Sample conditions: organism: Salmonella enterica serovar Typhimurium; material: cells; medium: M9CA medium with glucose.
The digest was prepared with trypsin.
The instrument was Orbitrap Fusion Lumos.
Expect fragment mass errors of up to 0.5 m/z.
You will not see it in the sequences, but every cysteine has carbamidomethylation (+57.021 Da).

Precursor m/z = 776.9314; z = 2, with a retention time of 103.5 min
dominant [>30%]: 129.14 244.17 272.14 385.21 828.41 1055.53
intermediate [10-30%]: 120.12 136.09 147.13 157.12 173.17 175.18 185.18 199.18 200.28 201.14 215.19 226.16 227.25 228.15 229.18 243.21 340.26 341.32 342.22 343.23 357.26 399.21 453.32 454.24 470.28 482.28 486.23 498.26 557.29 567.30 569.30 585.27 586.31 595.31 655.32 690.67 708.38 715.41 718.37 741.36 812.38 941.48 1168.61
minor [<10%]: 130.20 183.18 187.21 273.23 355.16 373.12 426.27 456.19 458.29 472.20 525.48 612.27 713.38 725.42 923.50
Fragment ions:
mz,ion
147.13,y1 +K
343.23,y3 +VP
458.29,y4 +D
586.31,y5 +Q
715.41,y6 +E
828.41,y7 +I
941.48,y8 +I
1055.53,y9 +N
1168.61,y10 +L
157.12,b2 +GV
272.14,b3 +D
385.21,b4 +L
498.26,b5 +L
612.27,b6 +N
725.42,b7 +I
226.16,y2-H2O
569.30,y5-NH3
923.50,y8-H2O
595.31,b6-NH3
708.38,b7-NH3
129.14,a2
357.26,a4
470.28,a5
244.17,y2 or a3
ID: GVDLLNIIEQDVPK, high
Theoretical neutral mass: 1551.8508 Da
Precursor error: -1.7 ppm
Explained intensity: 56%
Backbone bonds with an ion: 11 of 13
Order not shown by the fragments: G1-V2, V12-P13